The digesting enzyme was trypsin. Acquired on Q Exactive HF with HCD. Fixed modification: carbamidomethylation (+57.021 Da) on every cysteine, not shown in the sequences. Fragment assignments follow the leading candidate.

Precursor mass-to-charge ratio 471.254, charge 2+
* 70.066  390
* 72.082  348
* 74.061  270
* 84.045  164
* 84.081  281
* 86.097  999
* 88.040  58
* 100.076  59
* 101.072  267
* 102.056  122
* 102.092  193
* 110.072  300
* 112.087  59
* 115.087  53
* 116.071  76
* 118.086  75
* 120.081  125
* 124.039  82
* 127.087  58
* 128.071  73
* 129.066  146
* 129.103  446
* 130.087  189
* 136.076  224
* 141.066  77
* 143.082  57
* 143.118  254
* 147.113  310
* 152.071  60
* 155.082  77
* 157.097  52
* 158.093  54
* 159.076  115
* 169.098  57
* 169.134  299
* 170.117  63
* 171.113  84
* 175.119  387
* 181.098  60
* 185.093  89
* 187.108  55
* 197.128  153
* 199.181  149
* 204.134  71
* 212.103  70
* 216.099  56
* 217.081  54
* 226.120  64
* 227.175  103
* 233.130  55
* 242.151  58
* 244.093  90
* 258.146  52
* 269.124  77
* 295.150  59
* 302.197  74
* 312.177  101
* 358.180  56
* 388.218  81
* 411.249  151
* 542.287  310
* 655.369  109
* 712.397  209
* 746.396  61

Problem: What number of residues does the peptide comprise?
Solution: 9 residues in total.

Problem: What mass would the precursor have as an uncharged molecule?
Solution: Evaluating 2 × (m/z − 1.00728) gives 940.493 Da.

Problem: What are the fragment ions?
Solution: imm. V at 72.082, imm. T at 74.061, imm. L/I at 86.097, a2 at 101.072, imm. H at 110.072, imm. R-NH3 at 112.087, b2 at 129.066, y1-NH3 at 158.093, y1 at 175.119, b3-H2O at 212.103, b4-H2O at 269.124, y2-NH3 at 295.150, y2 at 312.177, y3 at 411.249, y4 at 542.287, y5 at 655.369, y6 at 712.397

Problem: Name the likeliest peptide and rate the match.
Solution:
1. GATGLMVHR - 99%

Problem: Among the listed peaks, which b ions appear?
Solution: b2.